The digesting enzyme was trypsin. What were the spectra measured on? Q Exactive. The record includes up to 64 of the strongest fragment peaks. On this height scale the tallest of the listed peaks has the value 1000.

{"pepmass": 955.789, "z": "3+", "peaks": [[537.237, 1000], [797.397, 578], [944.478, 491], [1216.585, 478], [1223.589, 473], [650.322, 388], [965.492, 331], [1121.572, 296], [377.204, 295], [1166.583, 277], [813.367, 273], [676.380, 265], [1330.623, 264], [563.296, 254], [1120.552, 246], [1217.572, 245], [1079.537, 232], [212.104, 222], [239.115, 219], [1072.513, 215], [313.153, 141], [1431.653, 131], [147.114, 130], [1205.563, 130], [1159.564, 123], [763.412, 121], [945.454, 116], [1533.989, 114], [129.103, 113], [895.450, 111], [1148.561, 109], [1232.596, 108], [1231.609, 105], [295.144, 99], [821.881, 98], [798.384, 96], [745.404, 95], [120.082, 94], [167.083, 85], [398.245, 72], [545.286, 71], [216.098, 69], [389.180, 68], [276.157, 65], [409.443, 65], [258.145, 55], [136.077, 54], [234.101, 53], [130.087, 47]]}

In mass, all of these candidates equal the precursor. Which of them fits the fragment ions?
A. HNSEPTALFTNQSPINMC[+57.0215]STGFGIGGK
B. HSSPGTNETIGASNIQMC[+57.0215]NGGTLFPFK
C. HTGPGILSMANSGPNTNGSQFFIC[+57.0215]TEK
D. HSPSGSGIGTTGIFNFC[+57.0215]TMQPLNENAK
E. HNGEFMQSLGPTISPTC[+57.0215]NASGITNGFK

Which one? C, HTGPGILSMANSGPNTNGSQFFIC[+57.0215]TEK. In terms of matched b and y ions, the counts are 1 for A, 1 for B, 20 for C, 2 for D and 1 for E.

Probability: 99%
Assigned peaks: 147.114 [y1 +K] | 276.157 [y2 +E] | 377.204 [y3 +T] | 537.237 [y4 +C[+57.0215]] | 650.322 [y5 +I] | 797.397 [y6 +F] | 1072.513 [y8 +QF] | 1159.564 [y9 +S] | 1216.585 [y10 +G] | 1330.623 [y11 +N] | 1431.653 [y12 +T] | 821.881 [y14^2+ +PN] | 239.115 [b2 +HT] | 563.296 [b6] | 676.380 [b7 +L] | 763.412 [b8 +S] | 965.492 [b10 +MA] | 1079.537 [b11 +N] | 1166.583 [b12 +S] | 1223.589 [b13 +G] | 129.103 [y1-H2O] | 130.087 [y1-NH3] | 258.145 [y2-H2O] | 813.367 [y14-NH3^2+] | 545.286 [b6-H2O] | 745.404 [b8-H2O] | 1148.561 [b12-H2O] | 1205.563 [b13-H2O] | 212.104 [int PN] | 216.098 [int NT] | 295.144 [int FF] | 313.153 [int PNT] | 120.082 [Imm-F]